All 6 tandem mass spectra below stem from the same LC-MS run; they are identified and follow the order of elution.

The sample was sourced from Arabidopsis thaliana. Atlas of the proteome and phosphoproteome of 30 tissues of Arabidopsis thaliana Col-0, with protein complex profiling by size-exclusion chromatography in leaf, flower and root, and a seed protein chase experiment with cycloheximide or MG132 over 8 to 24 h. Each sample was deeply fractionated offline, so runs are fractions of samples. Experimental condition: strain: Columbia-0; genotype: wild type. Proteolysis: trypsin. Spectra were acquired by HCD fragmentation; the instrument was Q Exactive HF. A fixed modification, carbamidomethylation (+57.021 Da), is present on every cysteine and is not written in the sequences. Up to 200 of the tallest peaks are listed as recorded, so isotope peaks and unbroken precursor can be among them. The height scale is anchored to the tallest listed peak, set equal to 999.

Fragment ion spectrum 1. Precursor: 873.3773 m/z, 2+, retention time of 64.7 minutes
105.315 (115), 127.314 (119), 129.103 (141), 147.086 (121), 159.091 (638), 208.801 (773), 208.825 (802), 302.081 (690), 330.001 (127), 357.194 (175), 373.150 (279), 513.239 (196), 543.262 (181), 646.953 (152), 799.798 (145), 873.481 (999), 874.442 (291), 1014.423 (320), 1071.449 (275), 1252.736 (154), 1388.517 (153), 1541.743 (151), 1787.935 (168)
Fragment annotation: 129.10 [y1-H2O], 159.09 [imm W], 357.19 [b3], 373.15 [WAD internal], 513.24 [y5], 543.26 [b5], 1014.42 [y10], 1071.45 [y11]
Candidates, best first:
1. AVWADMGPAMSDHGDGK as its M+1 isotope [highly likely]

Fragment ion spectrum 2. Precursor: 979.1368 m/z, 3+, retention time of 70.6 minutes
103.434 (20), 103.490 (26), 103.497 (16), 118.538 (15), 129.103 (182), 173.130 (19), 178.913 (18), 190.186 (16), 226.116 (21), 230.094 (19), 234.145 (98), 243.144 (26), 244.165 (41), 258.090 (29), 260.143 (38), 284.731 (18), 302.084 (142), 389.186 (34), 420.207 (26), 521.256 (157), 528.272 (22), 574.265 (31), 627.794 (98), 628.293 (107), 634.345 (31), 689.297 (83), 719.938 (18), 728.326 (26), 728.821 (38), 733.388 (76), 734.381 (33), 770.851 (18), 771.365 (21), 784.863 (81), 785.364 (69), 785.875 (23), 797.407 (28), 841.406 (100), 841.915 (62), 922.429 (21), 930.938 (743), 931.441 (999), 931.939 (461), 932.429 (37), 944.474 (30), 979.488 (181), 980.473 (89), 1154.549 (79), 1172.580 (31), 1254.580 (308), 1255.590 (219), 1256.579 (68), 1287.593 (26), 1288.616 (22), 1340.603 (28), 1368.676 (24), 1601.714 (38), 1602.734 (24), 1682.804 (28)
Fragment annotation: 129.10 [y1-H2O], 226.12 [b2-NH3], 243.14 [b2], 244.17 [y2], 627.79 [y10²⁺], 628.29 [y10²⁺+i], 728.33 [b13²⁺], 728.82 [b13²⁺+i], 733.39 [y6], 784.86 [b14²⁺], 785.36 [b14²⁺+i], 841.41 [b15²⁺], 1154.55 [b10], 1254.58 [y10], 1255.59 [y10+i]
Candidates, best first:
1. NKDYGGDKYIN[Deamidated]GEIIPCTYPTYQPK [highly likely]

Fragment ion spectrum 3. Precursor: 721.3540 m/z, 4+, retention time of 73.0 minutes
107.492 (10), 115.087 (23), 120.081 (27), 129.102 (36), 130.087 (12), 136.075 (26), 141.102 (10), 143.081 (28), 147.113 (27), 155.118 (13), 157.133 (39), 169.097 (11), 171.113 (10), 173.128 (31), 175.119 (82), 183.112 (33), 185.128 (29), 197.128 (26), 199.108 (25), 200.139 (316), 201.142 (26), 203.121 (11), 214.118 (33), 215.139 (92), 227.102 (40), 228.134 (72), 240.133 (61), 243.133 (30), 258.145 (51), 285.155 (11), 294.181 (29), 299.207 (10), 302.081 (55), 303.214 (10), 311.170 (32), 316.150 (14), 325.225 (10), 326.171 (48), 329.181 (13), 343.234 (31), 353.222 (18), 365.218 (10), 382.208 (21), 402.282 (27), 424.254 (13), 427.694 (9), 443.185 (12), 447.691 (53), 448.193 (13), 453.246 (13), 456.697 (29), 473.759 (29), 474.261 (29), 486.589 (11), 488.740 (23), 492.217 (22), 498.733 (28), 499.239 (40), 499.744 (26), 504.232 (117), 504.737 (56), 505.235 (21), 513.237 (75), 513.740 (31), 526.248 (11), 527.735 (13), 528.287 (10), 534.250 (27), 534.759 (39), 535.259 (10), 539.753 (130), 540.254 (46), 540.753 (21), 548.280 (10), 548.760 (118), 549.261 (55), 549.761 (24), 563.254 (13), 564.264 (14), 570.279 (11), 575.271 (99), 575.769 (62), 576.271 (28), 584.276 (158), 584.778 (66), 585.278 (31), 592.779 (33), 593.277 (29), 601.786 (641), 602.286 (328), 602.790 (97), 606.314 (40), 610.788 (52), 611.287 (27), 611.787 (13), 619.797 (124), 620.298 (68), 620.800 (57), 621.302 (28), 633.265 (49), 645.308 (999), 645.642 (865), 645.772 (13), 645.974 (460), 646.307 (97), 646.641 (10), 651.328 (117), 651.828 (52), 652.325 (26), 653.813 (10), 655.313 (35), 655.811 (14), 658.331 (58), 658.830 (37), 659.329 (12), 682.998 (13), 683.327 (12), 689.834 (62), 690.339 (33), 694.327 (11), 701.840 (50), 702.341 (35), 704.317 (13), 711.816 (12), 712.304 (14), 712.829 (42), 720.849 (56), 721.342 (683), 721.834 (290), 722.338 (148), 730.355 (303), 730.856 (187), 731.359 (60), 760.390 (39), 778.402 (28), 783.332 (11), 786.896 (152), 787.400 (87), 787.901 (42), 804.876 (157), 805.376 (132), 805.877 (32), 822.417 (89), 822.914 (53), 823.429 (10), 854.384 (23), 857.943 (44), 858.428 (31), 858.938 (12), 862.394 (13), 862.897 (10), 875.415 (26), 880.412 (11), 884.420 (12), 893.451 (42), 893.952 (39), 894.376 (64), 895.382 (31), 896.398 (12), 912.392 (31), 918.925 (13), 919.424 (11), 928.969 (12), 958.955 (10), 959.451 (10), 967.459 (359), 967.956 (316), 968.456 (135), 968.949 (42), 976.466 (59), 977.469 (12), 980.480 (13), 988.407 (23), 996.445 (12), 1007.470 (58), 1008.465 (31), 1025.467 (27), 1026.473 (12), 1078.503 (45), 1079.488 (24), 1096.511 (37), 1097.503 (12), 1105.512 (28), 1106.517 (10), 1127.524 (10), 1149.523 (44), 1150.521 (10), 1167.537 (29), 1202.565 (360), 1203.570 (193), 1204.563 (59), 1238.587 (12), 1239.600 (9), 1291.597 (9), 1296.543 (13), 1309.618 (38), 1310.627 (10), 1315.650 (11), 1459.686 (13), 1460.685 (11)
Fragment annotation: 115.09 [AA-CO internal], 143.08 [AA internal], 157.13 [LA-CO internal], 171.11 [IG internal], 175.12 [y1], 185.13 [LA internal], 199.11 [PE-CO internal], 200.14 [NL-CO internal], 201.14 [NL-CO internal+i], 214.12 [AAA internal], 215.14 [a2], 227.10 [PE internal], 228.13 [NL internal], 240.13 [IGS-H2O internal], 243.13 [b2], 258.15 [IGS internal], 285.16 [AAAA internal], 303.21 [y2], 329.18 [AIGS internal], 402.28 [y3], 447.69 [b8-H2O²⁺], 448.19 [b8-H2O²⁺+i], 456.70 [b8²⁺], 488.74 [y8²⁺], 504.23 [b9-H2O²⁺], 504.74 [b9-H2O²⁺+i], 505.24 [b9-H2O²⁺+2i], 513.24 [b9²⁺], 513.74 [b9²⁺+i], 526.25 [b5-CH4SO], 539.75 [b10-H2O²⁺], 540.25 [b10-H2O²⁺+i], 540.75 [b10-H2O²⁺+2i], 548.76 [b10²⁺], 549.26 [b10²⁺+i], 549.76 [b10²⁺+2i], 575.27 [b11-H2O²⁺], 575.77 [b11-H2O²⁺+i], 576.27 [b11-H2O²⁺+2i], 584.28 [b11²⁺], 584.78 [b11²⁺+i], 585.28 [b11²⁺+2i], 592.78 [y10-H2O²⁺], 593.28 [y10-H2O²⁺+i], 601.79 [y10²⁺], 602.29 [y10²⁺+i], 602.79 [y10²⁺+2i], 610.79 [b12-H2O²⁺], 611.29 [b12-H2O²⁺+i], 611.79 [b12-H2O²⁺+2i], 619.80 [b12²⁺], 620.30 [b12²⁺+i], 620.80 [b12²⁺+2i], 621.30 [b12²⁺+3i], 655.31 [b13²⁺], 655.81 [b13²⁺+i], 658.33 [y11²⁺], 658.83 [y11²⁺+i], 659.33 [y11²⁺+2i], 701.84 [y12²⁺], 702.34 [y12²⁺+i], 730.36 [y13²⁺], 730.86 [y13²⁺+i], 731.36 [y13²⁺+2i], 760.39 [y6], 786.90 [y14²⁺], 787.40 [y14²⁺+i], 787.90 [y14²⁺+2i], 822.42 [y15²⁺], 822.91 [y15²⁺+i], 857.94 [y16²⁺], 875.42 [y7], 880.41 [y25³⁺], 893.45 [y17²⁺], 893.95 [y17²⁺+i], 894.38 [b8-H2O], 895.38 [b8-H2O+i], 912.39 [b8], 928.97 [y18²⁺], 976.47 [y8], 977.47 [y8+i], 1007.47 [b9-H2O], 1008.47 [b9-H2O+i], 1025.47 [b9], 1026.47 [b9+i], 1078.50 [b10-H2O], 1079.49 [b10-NH3], 1096.51 [b10], 1105.51 [y9], 1106.52 [y9+i], 1149.52 [b11-H2O], 1150.52 [b11-H2O+i], 1167.54 [b11], 1202.57 [y10], 1203.57 [y10+i], 1204.56 [y10+2i], 1238.59 [b12], 1239.60 [b12+i], 1291.60 [b13-H2O], 1309.62 [b13], 1310.63 [b13+i], 1315.65 [y11], 1459.69 [y13], 1460.69 [y13+i]
Candidates, best first:
1. ELAM[Oxidation]EHANLAAAAIGSLPETDNEDVKR as its M+1 isotope [almost certain]

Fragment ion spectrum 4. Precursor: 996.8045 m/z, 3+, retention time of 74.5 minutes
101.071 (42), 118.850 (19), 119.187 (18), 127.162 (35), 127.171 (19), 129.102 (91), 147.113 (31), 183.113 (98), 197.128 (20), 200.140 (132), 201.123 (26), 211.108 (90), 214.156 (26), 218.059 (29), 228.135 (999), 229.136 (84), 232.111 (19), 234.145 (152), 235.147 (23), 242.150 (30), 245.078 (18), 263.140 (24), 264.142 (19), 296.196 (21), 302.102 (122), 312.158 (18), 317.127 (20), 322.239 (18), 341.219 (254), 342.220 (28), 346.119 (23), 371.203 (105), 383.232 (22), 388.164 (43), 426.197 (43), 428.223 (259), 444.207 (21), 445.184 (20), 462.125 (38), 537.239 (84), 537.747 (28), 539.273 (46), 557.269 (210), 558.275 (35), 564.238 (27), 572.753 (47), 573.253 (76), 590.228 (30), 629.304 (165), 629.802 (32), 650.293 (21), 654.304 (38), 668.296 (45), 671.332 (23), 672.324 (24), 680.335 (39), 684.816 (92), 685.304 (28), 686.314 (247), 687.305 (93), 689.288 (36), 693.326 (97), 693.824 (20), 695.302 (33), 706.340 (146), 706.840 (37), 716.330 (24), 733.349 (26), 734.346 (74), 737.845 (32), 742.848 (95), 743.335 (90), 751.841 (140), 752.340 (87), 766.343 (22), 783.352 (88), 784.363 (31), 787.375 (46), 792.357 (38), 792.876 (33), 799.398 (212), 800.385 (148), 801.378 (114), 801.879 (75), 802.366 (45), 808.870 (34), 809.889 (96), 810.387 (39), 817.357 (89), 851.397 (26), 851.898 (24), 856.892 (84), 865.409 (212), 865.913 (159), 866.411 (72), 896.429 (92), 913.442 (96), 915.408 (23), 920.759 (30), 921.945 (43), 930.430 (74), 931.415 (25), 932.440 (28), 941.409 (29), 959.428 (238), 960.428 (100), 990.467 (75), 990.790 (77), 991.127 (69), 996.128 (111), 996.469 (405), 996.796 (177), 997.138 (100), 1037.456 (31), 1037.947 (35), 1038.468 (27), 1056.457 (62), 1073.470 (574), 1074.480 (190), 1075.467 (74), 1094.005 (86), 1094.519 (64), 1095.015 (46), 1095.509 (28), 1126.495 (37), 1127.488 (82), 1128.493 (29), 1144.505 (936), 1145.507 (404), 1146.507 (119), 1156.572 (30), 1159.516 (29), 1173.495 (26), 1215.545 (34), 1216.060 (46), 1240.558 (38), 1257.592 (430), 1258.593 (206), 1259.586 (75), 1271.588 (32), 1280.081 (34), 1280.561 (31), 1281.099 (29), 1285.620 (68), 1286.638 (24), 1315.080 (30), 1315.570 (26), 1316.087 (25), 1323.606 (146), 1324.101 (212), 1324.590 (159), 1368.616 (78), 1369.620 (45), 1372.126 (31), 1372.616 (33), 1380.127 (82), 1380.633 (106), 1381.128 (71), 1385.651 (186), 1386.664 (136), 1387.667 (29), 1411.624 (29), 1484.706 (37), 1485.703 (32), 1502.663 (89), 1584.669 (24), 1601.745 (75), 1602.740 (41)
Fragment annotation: 101.07 [imm Q], 129.10 [y1-H2O], 147.11 [y1], 183.11 [LS-H2O internal], 200.14 [a2], 201.12 [LS internal], 211.11 [b2-NH3], 214.16 [QI-CO internal], 218.06 [GC internal], 228.14 [b2], 229.14 [b2+i], 234.15 [y2], 235.15 [y2+i], 242.15 [QI internal], 245.08 [DE internal], 317.13 [GCV internal], 341.22 [b3], 342.22 [b3+i], 346.12 [ANC internal], 371.20 [y3], 388.16 [CVQ internal], 428.22 [y4], 444.21 [NLSE internal], 445.18 [GCVQ internal], 462.13 [DEGC internal], 537.24 [y9²⁺], 539.27 [b5-H2O], 557.27 [y5], 558.28 [y5+i], 564.24 [y10-NH3²⁺], 572.75 [y10²⁺], 573.25 [y10²⁺+i], 629.30 [y11²⁺], 629.80 [y11²⁺+i], 654.30 [b6-NH3], 668.30 [y6-H2O], 671.33 [b6], 684.82 [y12-NH3²⁺], 686.31 [y6], 693.33 [y12²⁺], 693.82 [y12²⁺+i], 734.35 [y13-NH3²⁺], 742.85 [y13²⁺], 743.34 [b13-NH3²⁺], 751.84 [b13²⁺], 752.34 [b13²⁺+i], 783.35 [b7-NH3], 792.36 [b14-H2O²⁺], 792.88 [b14-NH3²⁺], 799.40 [y7], 800.39 [b7], 801.38 [b14²⁺], 801.88 [b14²⁺+i], 851.40 [y15²⁺], 851.90 [y15²⁺+i], 856.89 [b15-NH3²⁺], 865.41 [b15²⁺], 865.91 [b15²⁺+i], 866.41 [b15²⁺+2i], 896.43 [b8-NH3], 913.44 [b16-NH3²⁺], 921.95 [b16²⁺], 941.41 [y8-H2O], 959.43 [y8], 960.43 [y8+i], 990.47 [precursor-NH3³⁺], 996.13 [precursor³⁺], 996.47 [precursor³⁺+i], 996.80 [precursor³⁺+2i], 997.14 [precursor³⁺+3i], 1037.46 [y18²⁺], 1056.46 [y9-NH3], 1073.47 [y9], 1074.48 [y9+i], 1094.01 [y19²⁺], 1126.50 [y10-H2O], 1127.49 [y10-NH3], 1128.49 [y10-NH3+i], 1144.51 [y10], 1145.51 [y10+i], 1146.51 [y10+2i], 1156.57 [b10], 1215.55 [b21²⁺], 1240.56 [y11-NH3], 1257.59 [y11], 1258.59 [y11+i], 1259.59 [y11+2i], 1271.59 [b22-NH3²⁺], 1280.08 [b22²⁺], 1285.62 [b11], 1315.08 [y23-NH3²⁺], 1323.61 [y23²⁺], 1324.10 [y23²⁺+i], 1368.62 [y12-NH3], 1369.62 [y12-NH3+i], 1380.13 [y24²⁺], 1380.63 [y24²⁺+i], 1381.13 [y24²⁺+2i], 1385.65 [y12], 1386.66 [y12+i], 1387.67 [y12+2i], 1411.62 [b25-H2O²⁺], 1484.71 [y13], 1485.70 [y13+i], 1502.66 [b13], 1601.75 [b14], 1602.74 [b14+i]
Candidates, best first:
1. LNLSENELKDEGCVQIANCIEEGHSK as its M+2 isotope [almost certain]

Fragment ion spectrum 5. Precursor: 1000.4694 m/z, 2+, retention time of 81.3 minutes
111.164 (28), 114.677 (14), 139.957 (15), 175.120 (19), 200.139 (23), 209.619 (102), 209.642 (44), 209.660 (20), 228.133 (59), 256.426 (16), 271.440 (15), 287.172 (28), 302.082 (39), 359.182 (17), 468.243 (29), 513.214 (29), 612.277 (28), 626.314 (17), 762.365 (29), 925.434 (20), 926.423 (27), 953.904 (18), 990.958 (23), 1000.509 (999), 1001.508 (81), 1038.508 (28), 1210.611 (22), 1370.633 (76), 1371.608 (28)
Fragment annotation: 175.12 [y1], 200.14 [a2], 228.13 [b2], 359.18 [b3], 513.21 [b5-NH3], 612.28 [b6-NH3], 762.37 [y6], 925.43 [y7], 990.96 [precursor-H2O²⁺], 1038.51 [y8], 1210.61 [y10], 1370.63 [y11]
Candidates, best first:
1. QVMNGVCTALYTDEELR as its M+1 isotope [highly likely]

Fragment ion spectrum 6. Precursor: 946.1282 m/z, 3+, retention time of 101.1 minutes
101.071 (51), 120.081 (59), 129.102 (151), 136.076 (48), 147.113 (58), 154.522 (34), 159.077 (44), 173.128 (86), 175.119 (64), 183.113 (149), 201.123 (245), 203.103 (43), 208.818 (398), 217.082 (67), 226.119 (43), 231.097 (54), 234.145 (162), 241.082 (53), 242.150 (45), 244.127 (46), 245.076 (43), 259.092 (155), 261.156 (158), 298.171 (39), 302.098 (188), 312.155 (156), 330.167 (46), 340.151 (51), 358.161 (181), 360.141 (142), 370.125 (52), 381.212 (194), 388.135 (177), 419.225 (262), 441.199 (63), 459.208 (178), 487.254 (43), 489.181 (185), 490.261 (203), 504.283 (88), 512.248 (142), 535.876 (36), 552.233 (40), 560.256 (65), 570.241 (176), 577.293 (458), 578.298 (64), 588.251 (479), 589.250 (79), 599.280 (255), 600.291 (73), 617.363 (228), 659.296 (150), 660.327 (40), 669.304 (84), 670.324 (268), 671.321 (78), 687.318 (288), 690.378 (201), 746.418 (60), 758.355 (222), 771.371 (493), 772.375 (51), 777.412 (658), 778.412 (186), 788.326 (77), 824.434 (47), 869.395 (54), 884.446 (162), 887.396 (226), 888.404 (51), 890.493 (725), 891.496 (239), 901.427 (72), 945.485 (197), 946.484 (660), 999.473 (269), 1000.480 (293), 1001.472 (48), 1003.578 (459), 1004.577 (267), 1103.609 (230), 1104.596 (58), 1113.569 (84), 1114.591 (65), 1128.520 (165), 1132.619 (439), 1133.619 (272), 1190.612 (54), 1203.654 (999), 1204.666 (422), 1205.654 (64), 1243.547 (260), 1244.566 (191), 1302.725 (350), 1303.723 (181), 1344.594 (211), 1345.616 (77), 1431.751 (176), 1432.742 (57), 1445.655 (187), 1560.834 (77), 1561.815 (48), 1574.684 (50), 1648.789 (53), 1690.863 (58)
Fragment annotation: 101.07 [imm Q], 120.08 [imm F], 129.10 [y1-H2O], 147.11 [y1], 226.12 [b2-H2O], 234.15 [y2], 244.13 [b2], 312.16 [DIT-H2O internal], 330.17 [DIT internal], 340.15 [EDI-H2O internal], 358.16 [EDI internal], 381.21 [y3], 459.21 [EDIT internal], 487.25 [b4-NH3], 504.28 [b4], 512.25 [y4], 599.28 [y5], 617.36 [b5], 670.32 [y6], 671.32 [y6+i], 771.37 [y7], 772.38 [y7+i], 884.45 [y8], 999.47 [y9], 1000.48 [y9+i], 1103.61 [b10], 1128.52 [y10], 1243.55 [y11], 1344.59 [y12], 1445.66 [y13], 1574.68 [y14]
Candidates, best first:
1. DKFLIQSTAVSAETTDEDITASMFSK as its M+1 isotope [highly likely]